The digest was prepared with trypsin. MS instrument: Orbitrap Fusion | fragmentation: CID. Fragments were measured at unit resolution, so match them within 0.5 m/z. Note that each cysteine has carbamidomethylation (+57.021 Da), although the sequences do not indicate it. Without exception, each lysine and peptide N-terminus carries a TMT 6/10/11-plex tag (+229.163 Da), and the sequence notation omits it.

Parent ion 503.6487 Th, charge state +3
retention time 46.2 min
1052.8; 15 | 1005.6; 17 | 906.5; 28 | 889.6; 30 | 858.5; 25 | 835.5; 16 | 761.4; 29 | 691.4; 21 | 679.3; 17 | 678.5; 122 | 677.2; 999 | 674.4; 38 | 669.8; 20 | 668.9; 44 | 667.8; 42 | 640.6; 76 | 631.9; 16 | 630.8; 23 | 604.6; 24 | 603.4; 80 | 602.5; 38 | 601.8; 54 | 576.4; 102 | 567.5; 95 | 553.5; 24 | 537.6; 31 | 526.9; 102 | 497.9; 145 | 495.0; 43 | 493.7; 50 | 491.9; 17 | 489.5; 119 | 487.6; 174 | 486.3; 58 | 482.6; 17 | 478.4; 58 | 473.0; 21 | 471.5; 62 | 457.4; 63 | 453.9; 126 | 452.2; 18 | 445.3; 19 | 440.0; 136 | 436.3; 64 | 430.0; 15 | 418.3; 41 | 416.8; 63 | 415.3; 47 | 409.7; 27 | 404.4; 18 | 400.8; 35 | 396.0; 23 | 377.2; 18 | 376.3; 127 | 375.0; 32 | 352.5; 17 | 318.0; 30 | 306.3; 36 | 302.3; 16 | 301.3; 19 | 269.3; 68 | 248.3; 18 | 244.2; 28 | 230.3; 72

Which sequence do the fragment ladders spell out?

Charge 3+ and m/z 503.6487 put the neutral mass of the precursor at 1507.924 Da.

For the y series, read from the C-terminus and start from water plus a proton (19.018):
y1 376.3: +357.3 = K(+229.16)
y3 603.4: +227.1 = a gap that could be A + R, or L/I + N, or Q + V
y4 674.4: +71.0 = A
y5 761.4: +87.0 = S
y6 858.5: +97.1 = P
From the final y ion to the full peptide (MH+): 650.4 = an open gap

Beginning at a proton (1.007), read the b ions from the N-terminus:
b2 457.4: +456.4 = a gap that could be A + R, or L/I + N, or Q + V, after taking off the terminal +229.16
b(n) 835.5: +378.1 = an open gap
b(n) 906.5: +71.0 = A
b(n) 1005.6: +99.1 = V
Interval from the last b ion to the full peptide (MH+ less H2O): 485.3 = a gap that could be K(+229.16) + Q

Joining the ladders at b 457.4 and y 858.5: 194.0 = a gap that could be G + H, or P + P
Joining the ladders at b 1005.6 and y 376.3: 128.0 = Q

Partial sequence: <gap 456.4><gap 194.0>PSAVQK.

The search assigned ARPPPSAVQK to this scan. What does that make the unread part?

Gap 456.4 -> [+229.1629]-AR (456.301)
Gap 194.0 -> PP (194.106)
Total: 1507.924 Da calculated, 1507.924 Da from the precursor.

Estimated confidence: confident, 99%
Peaks accounted for: b5(2+) 375.0, y1 376.3, y1 iso1 377.2, b6(2+) 418.3, b7(2+) 453.9, b2 457.4, y7(2+) 478.4, p-H2O(3+) 497.9, y8(2+) 526.9, b9(2+) 567.5, y3 603.4, y4 674.4, y5 761.4, b6 835.5, y6 858.5, b7 906.5, b8 1005.6